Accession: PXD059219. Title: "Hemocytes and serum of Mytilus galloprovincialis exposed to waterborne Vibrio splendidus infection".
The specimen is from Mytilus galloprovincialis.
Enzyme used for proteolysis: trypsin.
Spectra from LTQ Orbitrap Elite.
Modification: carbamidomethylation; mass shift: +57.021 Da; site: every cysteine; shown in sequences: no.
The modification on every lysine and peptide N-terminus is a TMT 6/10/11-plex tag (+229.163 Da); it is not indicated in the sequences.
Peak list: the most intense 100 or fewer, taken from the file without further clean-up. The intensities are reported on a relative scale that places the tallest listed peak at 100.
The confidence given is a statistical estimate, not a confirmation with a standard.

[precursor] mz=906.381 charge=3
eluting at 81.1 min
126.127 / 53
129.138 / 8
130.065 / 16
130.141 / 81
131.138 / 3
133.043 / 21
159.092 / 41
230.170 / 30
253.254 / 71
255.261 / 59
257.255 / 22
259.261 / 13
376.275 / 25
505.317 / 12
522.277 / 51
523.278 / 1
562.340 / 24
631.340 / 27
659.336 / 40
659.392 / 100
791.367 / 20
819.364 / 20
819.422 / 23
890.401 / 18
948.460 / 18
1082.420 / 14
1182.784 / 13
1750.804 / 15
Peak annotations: y1 376.275, y2 505.317, y3 562.340, y4 659.392, y5 819.422, y6 948.460, b2 522.277, b3 659.336, b4 819.364, b5 890.401, a3 631.340, a4 791.367, C(cam) immonium 133.043, W immonium 159.092, whole tag 230.170, reporter 126.127, reporter 129.138, reporter 130.141, reporter 131.138, b2 isotope 523.278
Top hit: YEHCACNCDGSWECPGEK (0.99)
PTMs: only the fixed ones
Calculated mass: 2716.1180 Da
Bonds covered: 10 of 17
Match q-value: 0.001
Protein's organism: Mytilus galloprovincialis
Stretches of unproven order: Y1-E2, C6-W12